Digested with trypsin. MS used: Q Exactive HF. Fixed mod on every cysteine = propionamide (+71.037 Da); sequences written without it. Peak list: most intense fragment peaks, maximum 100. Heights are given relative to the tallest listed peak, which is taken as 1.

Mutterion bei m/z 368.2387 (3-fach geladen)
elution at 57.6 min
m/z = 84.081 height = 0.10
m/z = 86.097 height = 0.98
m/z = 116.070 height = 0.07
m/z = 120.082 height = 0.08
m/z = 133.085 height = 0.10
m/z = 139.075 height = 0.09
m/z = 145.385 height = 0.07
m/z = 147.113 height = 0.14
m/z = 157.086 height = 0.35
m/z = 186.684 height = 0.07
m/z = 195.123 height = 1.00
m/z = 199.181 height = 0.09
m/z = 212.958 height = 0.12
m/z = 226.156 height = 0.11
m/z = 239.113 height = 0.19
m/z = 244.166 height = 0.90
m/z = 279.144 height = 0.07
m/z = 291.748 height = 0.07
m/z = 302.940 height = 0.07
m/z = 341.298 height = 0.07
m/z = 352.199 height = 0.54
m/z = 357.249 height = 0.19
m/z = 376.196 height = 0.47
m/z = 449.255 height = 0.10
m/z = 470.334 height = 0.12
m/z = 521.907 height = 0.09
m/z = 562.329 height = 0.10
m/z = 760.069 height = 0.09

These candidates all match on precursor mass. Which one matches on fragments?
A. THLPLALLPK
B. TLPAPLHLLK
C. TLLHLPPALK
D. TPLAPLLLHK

A: THLPLALLPK. Matched b and y ions per candidate: 8 for A, 1 for B, 1 for C and 1 for D.

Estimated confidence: confident, 99%
Assignments: 86.097 -> imm(L/I), 244.166 -> y2, 352.199 -> b3, 239.113 -> b2, 357.249 -> y3, 147.113 -> y1, 470.334 -> y4, 226.156 -> y2-18, 84.081 -> imm(K-17), 449.255 -> b4, 562.329 -> b5